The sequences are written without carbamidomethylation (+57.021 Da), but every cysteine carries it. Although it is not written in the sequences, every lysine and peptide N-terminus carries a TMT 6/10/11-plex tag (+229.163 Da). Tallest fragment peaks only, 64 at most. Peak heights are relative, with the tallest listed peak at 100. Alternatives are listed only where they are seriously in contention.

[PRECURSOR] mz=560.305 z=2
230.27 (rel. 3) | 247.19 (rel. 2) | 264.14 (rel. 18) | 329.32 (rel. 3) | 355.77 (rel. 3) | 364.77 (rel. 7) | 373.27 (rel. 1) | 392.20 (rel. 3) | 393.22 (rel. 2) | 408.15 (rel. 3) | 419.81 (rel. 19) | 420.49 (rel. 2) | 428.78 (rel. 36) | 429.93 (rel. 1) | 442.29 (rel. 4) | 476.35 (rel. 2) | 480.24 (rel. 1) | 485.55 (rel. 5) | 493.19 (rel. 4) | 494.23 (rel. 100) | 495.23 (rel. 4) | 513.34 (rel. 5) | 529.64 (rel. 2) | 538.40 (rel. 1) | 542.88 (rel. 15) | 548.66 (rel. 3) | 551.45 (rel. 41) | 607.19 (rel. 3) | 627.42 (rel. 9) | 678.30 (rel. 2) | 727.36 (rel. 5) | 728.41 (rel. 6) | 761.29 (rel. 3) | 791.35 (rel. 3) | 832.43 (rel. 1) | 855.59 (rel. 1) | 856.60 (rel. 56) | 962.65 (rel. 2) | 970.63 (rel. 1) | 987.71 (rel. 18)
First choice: VLANTQMN
Probability: 99%
Runners-up: nothing close
Elemental formula: C44[13C]4H83N12[15N]O15S | Explained intensity: 44% | Backbone bonds with an ion: 7 of 7 | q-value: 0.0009 | Source protein: 60S ribosomal protein L3 (PAPYR_9099, A0ABQ8UBZ4) | Residues: 155-162 | Order not shown by the fragments: none
Assignments: [(264.14, "y(2)"), (329.32, "b(1)"), (392.20, "y(3)"), (442.29, "b(2)"), (493.19, "y(4)"), (513.34, "b(3)"), (551.45, "precursor-H2O++"), (607.19, "y(5)"), (627.42, "b(4)"), (678.30, "y(6)"), (728.41, "b(5)"), (791.35, "y(7)"), (856.60, "b(6)"), (987.71, "b(7)")]

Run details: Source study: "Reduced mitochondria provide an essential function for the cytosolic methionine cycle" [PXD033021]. Derived from Paratrimastix pyriformis. The sample: material: cells; tmt channels: differential centrifugation subcellular fractions (LOPIT). Proteolytic enzyme: trypsin. Note that the data were acquired on Orbitrap Fusion with CID fragmentation. Fragment m/z values are accurate only to about 0.5.